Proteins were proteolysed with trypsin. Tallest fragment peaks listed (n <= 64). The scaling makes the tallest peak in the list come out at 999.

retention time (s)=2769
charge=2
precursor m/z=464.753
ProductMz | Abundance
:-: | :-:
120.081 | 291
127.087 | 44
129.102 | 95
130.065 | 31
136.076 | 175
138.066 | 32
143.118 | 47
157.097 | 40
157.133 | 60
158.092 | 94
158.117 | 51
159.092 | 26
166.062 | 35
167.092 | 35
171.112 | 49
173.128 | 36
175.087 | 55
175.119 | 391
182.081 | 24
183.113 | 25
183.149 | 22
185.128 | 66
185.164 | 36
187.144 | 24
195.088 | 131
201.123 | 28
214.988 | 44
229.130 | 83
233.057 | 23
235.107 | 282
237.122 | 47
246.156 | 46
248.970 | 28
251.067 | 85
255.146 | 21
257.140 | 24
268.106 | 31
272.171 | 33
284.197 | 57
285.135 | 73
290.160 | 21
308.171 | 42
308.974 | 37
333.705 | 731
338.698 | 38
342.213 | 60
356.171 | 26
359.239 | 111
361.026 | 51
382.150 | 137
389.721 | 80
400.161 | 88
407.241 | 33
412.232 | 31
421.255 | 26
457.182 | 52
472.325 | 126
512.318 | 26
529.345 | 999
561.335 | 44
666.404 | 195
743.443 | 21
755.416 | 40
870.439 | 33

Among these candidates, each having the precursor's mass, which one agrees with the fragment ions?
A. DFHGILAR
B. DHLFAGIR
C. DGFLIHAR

DFHGILAR, candidate A.

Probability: 0.99
Ion assignments:
  175.12 y1
  246.16 y2
  359.24 y3
  472.33 y4
  529.35 y5
  666.40 y6
  333.71 y6²⁺
  407.24 y7²⁺
  400.16 b3
  457.18 b4
  158.09 y1-NH3
  229.13 y2-NH3
  342.21 y3-NH3
  512.32 y5-NH3
  382.15 b3-H2O
  235.11 a2
  143.12 GI-CO internal
  157.13 LA-CO internal
  167.09 HG-CO internal
  171.11 GI internal
  185.13 LA internal
  195.09 HG internal
  257.14 FH-CO internal
  284.20 GIL internal
  285.14 FH internal
  308.17 HGI internal
  421.26 HGIL internal
  120.08 Imm-F